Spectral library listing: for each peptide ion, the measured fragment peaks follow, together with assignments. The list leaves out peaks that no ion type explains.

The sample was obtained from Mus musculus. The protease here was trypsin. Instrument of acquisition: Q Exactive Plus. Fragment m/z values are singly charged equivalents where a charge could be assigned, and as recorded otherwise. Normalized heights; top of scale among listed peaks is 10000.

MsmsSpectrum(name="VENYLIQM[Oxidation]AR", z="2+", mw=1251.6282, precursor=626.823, mz=np.array([87.056,101.071,102.055,136.076,175.119,201.123,229.117,246.157,329.193,343.161,389.146,391.197,393.189,407.155,457.251,478.229,506.224,521.249,570.335,634.333,683.418,747.416,846.481,910.478,943.491,960.524,1024.520,1089.560]), intensity=np.array([2104,943,2382,3684,3523,10000,8232,1440,969,4990,1157,1980,1287,1353,4956,1123,974,5498,8579,7690,8677,6177,3496,1904,726,8398,2141,1370]), ann=["imm(N)","imm(Q)","imm(E)","imm(Y)","y1","a2","b2","y2","y3-CH4SO","b3","int(ENY-H2O)","int(NYL)","y3","int(ENY)","y4-CH4SO","a4","b4","y4","y5-CH4SO","y5","y6-CH4SO","y6","y7-CH4SO","y7","b8-CH4SO","y8-CH4SO","y8","y9-CH4SO"])
Chance of being right: 0.99

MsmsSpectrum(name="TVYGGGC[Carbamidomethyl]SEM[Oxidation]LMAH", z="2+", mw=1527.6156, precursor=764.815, mz=np.array([110.071,133.043,136.076,156.077,173.128,193.097,201.123,203.085,221.092,227.114,278.113,358.155,471.238,618.274,747.318,770.350,834.349,1051.394,1101.444,1108.412,1165.442,1264.510]), intensity=np.array([1415,492,6571,3042,10000,552,3904,333,1194,1707,541,1294,528,559,691,672,1215,417,1171,690,1537,778]), ann=["imm(H)","imm(C(cam))","imm(Y)","y1","a2","int(YG-CO)","b2","int(MA)","int(YG)","y2","int(YGG)","y3","y4","y5","y6","y7-CH4SO","y7","y9","y11-CH4SO","y10","y11","y12-CH4SO"])
Chance of being right: 0.99